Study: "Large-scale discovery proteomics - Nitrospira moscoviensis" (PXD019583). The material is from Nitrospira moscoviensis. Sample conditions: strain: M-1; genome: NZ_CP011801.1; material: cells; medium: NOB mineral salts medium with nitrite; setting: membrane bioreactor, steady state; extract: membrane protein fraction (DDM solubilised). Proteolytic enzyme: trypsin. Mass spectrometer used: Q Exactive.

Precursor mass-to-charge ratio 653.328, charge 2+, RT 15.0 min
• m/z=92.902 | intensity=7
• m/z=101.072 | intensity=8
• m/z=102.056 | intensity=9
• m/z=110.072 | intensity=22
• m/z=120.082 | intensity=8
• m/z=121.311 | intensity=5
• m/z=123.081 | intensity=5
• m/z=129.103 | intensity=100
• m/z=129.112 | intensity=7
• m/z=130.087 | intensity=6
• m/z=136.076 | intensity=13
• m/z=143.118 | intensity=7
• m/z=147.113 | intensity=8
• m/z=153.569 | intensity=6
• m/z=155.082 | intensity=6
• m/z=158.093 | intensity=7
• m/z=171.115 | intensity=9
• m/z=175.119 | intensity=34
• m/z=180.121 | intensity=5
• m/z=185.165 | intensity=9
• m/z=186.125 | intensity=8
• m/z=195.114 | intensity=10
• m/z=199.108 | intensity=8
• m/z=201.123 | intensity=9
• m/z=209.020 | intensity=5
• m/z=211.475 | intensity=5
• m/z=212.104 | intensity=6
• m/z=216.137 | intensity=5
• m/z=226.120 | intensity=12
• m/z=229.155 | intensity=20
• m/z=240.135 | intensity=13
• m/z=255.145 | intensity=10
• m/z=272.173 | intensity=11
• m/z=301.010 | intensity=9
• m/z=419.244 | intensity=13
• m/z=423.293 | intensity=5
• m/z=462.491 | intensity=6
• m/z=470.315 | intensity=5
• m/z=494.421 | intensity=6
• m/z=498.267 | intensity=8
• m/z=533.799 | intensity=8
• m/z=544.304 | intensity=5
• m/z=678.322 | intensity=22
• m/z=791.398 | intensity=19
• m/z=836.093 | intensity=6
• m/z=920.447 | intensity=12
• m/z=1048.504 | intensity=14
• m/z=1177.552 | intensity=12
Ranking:
  KEQELGSDLMR (0.99)
PTMs: none | Chemical formula: C53H92N16O20S | Theoretical neutral mass: 1304.6395 Da | Share of listed intensity explained: 31% | Measured neutral mass: 1304.641 Da
Fragment assignments: 101.072 Q immonium, 102.056 E immonium, 129.112 R immonium, 158.093 y1-NH3, 175.119 y1, 240.135 b2-H2O, 419.244 y3, 678.322 y6, 791.398 y7, 920.447 y8, 1048.504 y9, 1177.552 y10